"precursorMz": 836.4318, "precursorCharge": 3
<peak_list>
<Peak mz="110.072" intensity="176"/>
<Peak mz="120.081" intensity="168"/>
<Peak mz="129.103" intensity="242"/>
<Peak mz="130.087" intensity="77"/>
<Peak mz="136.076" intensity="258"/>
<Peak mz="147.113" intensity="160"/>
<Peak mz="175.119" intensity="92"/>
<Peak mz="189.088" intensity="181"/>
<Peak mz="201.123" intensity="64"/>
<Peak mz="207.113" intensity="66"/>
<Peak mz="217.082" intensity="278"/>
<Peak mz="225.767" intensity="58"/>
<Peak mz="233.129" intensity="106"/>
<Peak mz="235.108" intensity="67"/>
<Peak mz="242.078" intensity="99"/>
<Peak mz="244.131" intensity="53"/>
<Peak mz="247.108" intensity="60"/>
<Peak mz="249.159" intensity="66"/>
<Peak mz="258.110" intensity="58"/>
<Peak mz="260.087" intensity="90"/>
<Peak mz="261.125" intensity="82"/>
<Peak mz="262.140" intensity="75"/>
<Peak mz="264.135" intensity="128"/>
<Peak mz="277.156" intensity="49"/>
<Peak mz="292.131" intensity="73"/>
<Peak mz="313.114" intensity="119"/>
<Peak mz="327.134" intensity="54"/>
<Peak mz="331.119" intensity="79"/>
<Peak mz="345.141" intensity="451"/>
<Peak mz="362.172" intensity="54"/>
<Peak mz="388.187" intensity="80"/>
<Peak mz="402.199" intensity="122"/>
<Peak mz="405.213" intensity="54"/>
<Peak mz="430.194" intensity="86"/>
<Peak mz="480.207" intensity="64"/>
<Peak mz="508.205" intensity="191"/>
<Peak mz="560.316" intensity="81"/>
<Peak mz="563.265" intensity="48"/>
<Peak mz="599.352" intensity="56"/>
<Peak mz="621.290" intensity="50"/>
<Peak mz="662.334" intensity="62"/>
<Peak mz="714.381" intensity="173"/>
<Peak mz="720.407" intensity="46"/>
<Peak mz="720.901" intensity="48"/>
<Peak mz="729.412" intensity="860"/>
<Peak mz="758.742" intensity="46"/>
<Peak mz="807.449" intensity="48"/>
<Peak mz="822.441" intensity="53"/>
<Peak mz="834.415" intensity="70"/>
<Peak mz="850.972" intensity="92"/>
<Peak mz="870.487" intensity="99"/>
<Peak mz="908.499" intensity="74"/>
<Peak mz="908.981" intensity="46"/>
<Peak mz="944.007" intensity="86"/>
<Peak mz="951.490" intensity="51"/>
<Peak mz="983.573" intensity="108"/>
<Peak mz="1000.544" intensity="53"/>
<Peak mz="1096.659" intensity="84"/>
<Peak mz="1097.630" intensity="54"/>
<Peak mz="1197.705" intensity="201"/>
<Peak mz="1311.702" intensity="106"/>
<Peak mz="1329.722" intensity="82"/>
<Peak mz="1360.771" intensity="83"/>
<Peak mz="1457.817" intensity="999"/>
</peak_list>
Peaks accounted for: 147.113 y(1)+ +K | 262.140 y(2)+ +D | 714.381 y(7)+ | 870.487 y(8)+ +R | 983.573 y(9)+ +I | 1096.659 y(10)+ +I | 1197.705 y(11)+ +T | 599.352 y(11)++ | 1360.771 y(12)+ +Y | 1457.817 y(13)+ +P | 729.412 y(13)++ | 807.449 y(15)++ +GV | 850.972 y(16)++ +S | 944.007 y(18)++ +AD | 1000.544 y(19)++ +L | 217.082 b(2)+ +SE | 345.141 b(3)+ +Q | 508.205 b(4)+ +Y | 621.290 b(5)+ +L | 129.103 y(1)-H2O+ | 130.087 y(1)-NH3+ | 244.131 y(2)-H2O+ | 720.407 y(13)-H2O++ | 720.901 y(13)-NH3++ | 327.134 b(3)-H2O+ | 189.088 a(2)+ | 480.207 a(4)+ | 233.129 int PY-CO | 242.078 int DSG-H2O | 249.159 int YL-CO | 258.110 int EQ | 260.087 int DSG | 261.125 int PY | 264.135 int QY-CO | 277.156 int YL | 292.131 int QY | 362.172 int PYT | 405.213 int QYL | 136.076 imm(Y)
Peptide matches:
1) SEQYLADSGVPYTIIRPGGLQDK, probability 0.99
Modified residues: none | Theoretical neutral mass: 2506.2704 Da | Precursor mass error: +1.3 ppm | Cleavages seen: 15 of 22

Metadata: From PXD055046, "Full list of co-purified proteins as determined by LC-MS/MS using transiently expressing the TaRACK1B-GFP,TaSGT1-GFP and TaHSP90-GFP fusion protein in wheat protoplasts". Biological source: Triticum aestivum. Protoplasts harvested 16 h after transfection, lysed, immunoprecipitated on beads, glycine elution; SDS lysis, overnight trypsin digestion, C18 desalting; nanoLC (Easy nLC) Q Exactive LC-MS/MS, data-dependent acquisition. Sample details: material: protoplasts; genotype: transient expression of TaSGT1-GFP; treatment: bait TaSGT1-GFP; time: 16 h after transfection; extract: immunoprecipitation eluate. Proteins were subjected to digestion with trypsin. Fragmented by HCD.